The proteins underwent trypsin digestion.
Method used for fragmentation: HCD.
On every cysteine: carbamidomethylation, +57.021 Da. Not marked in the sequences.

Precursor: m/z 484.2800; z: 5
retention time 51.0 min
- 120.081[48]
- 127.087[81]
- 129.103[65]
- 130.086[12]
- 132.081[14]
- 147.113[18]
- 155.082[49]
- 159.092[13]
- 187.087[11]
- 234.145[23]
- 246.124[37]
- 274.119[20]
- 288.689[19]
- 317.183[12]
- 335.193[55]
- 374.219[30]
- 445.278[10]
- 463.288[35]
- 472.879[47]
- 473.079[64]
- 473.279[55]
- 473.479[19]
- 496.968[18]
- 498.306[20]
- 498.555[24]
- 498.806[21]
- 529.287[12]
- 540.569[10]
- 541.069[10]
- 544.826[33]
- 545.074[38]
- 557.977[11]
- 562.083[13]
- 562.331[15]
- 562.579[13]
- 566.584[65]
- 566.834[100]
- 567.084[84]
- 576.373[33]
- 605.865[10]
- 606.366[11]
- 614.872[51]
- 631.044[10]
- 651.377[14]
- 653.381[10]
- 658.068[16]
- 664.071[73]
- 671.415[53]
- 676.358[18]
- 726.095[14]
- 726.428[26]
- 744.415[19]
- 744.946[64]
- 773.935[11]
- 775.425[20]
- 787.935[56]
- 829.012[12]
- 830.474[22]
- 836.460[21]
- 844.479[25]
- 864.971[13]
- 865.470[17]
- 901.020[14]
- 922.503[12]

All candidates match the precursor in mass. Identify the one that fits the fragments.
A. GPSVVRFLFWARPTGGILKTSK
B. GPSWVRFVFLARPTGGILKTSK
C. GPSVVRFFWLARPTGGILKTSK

B, i.e. GPSWVRFVFLARPTGGILKTSK. Totals of matched b and y ions: 12 for A, 17 for B and 13 for C.

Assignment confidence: fairly high
Fragment annotation: 147.11 [y1], 234.15 [y2], 335.19 [y3], 463.29 [y4], 576.37 [y5], 288.69 [y5 2+], 614.87 [y12 2+], 671.42 [y13 2+], 744.95 [y14 2+], 496.97 [y14 3+], 631.04 [y17 3+], 664.07 [y18 3+], 726.10 [y19 3+], 472.88 [y21 5+], 155.08 [b2], 836.46 [b15 2+], 557.98 [b15 3+], 864.97 [b16 2+], 129.10 [y1-H2O], 130.09 [y1-NH3], 317.18 [y3-H2O], 445.28 [y4-H2O], 605.87 [y12-H2O 2+], 606.37 [y12-NH3 2+], 127.09 [a2], 246.12 [SW-CO internal], 274.12 [SW internal], 529.29 [SWVR internal], 120.08 [imm F], 473.08 [y21 5+ isotope], 473.28 [y21 5+ 2nd isotope], 473.48 [y21 5+ 3rd isotope], 726.43 [y19 3+ isotope], 865.47 [b16 2+ isotope]